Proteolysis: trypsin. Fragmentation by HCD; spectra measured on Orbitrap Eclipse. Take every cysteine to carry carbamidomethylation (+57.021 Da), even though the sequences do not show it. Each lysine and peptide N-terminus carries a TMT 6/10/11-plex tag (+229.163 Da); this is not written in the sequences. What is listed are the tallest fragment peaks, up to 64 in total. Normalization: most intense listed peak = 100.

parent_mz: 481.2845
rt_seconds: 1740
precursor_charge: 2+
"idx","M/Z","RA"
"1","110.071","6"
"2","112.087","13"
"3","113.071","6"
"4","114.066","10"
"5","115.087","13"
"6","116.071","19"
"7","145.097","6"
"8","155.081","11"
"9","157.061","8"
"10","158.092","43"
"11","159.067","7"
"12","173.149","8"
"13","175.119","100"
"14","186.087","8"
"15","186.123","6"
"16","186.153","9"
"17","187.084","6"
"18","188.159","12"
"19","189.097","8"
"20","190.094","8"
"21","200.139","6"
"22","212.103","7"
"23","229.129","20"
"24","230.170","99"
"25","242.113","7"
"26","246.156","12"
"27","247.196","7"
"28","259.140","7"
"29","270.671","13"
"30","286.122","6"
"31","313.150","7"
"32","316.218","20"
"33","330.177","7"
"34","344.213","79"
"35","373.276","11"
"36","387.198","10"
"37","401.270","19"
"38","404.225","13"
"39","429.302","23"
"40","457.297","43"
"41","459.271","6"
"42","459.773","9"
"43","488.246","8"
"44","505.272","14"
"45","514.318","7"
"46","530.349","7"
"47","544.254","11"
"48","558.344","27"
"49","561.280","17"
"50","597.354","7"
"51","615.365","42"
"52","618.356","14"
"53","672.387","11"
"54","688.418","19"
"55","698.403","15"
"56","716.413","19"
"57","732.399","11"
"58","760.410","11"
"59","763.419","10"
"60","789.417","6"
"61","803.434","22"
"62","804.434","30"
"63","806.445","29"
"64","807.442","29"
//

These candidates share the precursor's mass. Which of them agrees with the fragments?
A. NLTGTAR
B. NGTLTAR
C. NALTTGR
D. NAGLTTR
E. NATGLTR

A. Matched b and y ions per candidate: 10 for A, 6 for B, 3 for C, 3 for D and 3 for E.

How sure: very high, 99%
Peak assignments: 112.087 R-NH3 immonium | 158.092 y1-NH3 | 175.119 y1 | 229.129 y2-NH3 | 230.170 whole tag | 246.156 y2 | 316.218 a1 | 330.177 y3-NH3 | 344.213 b1 | 387.198 y4-NH3 | 404.225 y4 | 429.302 a2 | 457.297 b2 | 488.246 y5-NH3 | 505.272 y5 | 530.349 a3 | 558.344 b3 | 597.354 b4-H2O | 615.365 b4 | 618.356 y6 | 688.418 a5 | 698.403 b5-H2O | 716.413 b5